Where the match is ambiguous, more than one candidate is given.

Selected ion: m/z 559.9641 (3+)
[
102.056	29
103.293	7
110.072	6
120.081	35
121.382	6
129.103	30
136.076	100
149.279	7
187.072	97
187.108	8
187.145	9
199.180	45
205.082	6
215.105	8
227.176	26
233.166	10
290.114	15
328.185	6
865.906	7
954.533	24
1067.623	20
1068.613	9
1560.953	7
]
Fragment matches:
ion	m/z
y2	205.082
b2	227.176
b8	954.533
b9	1067.623
y2-H2O	187.072
a2	199.180
int(SV)	187.108
imm(E)	102.056
imm(Y)	136.076
Top hit: IIMKPLEELYGSVEG
Match probability: 0.90
Other possibilities: none
Elemental formula: C76H124N16O24S
Calculated mass: 1676.8695 Da
Bond coverage: 4 of 14
Protein: UPF0342 protein YheA (yheA, O07542)
Position in protein: 103-117
Organism: Bacillus subtilis
Precursor neutral mass: 1676.870 Da
Stretches of unproven order: M3-E8, Y10-V13, E14-G15

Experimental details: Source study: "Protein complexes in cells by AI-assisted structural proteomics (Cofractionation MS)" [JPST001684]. Taxonomy: Bacillus subtilis subsp. subtilis str. 168. The study maps protein–protein interactions in Bacillus subtilis by combining in-cell crosslinking MS, co-fractionation MS and AlphaFold-Multimer structure prediction. In this co-fractionation dataset, lysates of cells crosslinked in vivo with DSSO and of untreated cells (three replicates each) were separated by size exclusion chromatography and fractions analysed by label-free LC-MS/MS to compare co-elution profiles. The sample: strain: 168. Peptides were generated by digestion with trypsin. MS/MS acquired on Q Exactive.